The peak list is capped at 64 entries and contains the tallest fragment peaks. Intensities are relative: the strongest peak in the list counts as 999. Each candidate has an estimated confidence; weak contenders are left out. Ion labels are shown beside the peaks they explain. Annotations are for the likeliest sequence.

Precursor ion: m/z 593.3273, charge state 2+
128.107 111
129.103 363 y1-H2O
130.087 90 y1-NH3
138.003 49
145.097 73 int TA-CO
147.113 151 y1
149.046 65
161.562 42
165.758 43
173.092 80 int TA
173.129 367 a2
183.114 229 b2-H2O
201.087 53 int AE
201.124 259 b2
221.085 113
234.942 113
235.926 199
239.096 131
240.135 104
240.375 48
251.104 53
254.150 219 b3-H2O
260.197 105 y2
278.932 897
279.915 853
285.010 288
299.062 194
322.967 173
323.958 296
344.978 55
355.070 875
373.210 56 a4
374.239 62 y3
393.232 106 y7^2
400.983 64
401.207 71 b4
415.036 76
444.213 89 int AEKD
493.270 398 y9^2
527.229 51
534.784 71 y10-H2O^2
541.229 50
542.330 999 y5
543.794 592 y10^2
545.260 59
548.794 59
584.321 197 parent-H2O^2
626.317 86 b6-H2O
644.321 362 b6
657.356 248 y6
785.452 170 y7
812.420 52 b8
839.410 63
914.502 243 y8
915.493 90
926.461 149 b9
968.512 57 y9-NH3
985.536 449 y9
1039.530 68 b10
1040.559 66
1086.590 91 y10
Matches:
  VTAEKDPANLK - 0.99
Modified residues: none
Molecular formula: C51H88N14O18
Calculated mass: 1184.6401 Da
Precursor error: -0.0 ppm
Share of listed intensity explained: 56%
Backbone bonds with an ion: 9 of 10
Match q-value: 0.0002
Measured neutral mass: 1184.640 Da
Order not shown by the fragments: P7-A8

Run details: For digestion, trypsin was used. Instrument used: LTQ Orbitrap Elite. Fragmentation used: HCD.